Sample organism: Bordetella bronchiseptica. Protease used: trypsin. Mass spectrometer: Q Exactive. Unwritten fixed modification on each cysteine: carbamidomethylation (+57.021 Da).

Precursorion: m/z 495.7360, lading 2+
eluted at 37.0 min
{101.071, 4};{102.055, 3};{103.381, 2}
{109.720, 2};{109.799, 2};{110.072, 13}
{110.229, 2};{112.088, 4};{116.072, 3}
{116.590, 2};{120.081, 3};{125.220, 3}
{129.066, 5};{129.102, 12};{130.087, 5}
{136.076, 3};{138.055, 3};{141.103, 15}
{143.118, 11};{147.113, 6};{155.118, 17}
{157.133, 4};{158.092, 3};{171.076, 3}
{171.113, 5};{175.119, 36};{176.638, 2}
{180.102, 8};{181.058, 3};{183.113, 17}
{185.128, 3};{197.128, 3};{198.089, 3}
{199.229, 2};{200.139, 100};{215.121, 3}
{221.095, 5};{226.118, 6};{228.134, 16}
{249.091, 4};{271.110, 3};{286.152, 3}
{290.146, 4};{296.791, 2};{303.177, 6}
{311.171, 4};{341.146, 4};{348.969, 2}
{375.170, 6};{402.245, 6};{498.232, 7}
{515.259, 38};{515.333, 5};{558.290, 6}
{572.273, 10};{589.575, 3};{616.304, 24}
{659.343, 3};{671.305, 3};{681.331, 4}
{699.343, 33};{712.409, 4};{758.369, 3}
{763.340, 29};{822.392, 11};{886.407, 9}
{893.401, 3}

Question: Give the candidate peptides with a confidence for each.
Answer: NIM[Oxidation]TPQDR
Assignment confidence: very strong

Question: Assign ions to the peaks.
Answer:
- 101.07: Q immonium
- 112.09: R-NH3 immonium
- 158.09: y1-NH3
- 175.12: y1
- 200.14: a2
- 221.10: internal M[Oxidation]T-CO
- 226.12: internal PQ
- 228.13: b2
- 249.09: internal M[Oxidation]T
- 290.15: y2
- 311.17: b3-CH4SO
- 341.15: internal PQD
- 375.17: b3
- 498.23: y4-NH3
- 515.26: y4
- 616.30: y5
- 699.34: y6-CH4SO
- 763.34: y6

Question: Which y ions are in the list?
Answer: y1, y2, y4, y5 and y6.

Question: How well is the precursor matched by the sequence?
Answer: theoretical_mz=495.7373; error=-2.6 ppm.

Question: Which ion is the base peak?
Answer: Peak m/z 200.139 -> a2: the first 2 residues (NI), charge 1+, minus CO.

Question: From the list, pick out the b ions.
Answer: b2 and b3.